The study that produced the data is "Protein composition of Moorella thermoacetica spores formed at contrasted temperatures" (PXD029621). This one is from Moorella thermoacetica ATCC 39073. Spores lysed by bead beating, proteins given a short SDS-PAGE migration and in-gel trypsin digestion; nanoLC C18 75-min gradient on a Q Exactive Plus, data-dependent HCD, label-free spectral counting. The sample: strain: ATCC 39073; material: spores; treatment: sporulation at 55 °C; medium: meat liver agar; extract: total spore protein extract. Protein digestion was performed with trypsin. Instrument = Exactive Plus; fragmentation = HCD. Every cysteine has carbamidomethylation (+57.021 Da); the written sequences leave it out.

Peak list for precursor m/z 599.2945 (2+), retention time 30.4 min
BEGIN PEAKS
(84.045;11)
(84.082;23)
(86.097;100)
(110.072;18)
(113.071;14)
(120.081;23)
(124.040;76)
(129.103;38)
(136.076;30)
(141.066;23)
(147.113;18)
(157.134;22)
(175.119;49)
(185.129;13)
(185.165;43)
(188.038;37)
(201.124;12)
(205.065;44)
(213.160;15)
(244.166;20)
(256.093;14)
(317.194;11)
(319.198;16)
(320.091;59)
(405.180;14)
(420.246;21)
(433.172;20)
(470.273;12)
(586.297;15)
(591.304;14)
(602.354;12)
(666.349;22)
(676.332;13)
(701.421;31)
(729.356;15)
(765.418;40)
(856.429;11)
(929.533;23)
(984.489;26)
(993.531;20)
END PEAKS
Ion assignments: immonium K-NH3 84.082, immonium L/I 86.097, y1-H2O 129.103, b2-CH4SO 141.066, y1 147.113, y2-NH3 201.124, b2 205.065, b3-CH4SO 256.093, y3 319.198, b3 320.091, a4 405.180, y4 420.246, b4 433.172, y6-CH4SO 602.354, y6 666.349, y7-CH4SO 701.421, y7 765.418, y9-CH4SO 929.533, y9 993.531
Sequence: GM(+15.99)DIVM(+15.99)VTTAK
Assignment confidence: 99%
Elemental formula: C49H88N12O18S2
Precursor error: -3.0 ppm
Explained intensity: 53%
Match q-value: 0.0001
Residues the ladder does not order: G1-M2, M6-V7, T9-A10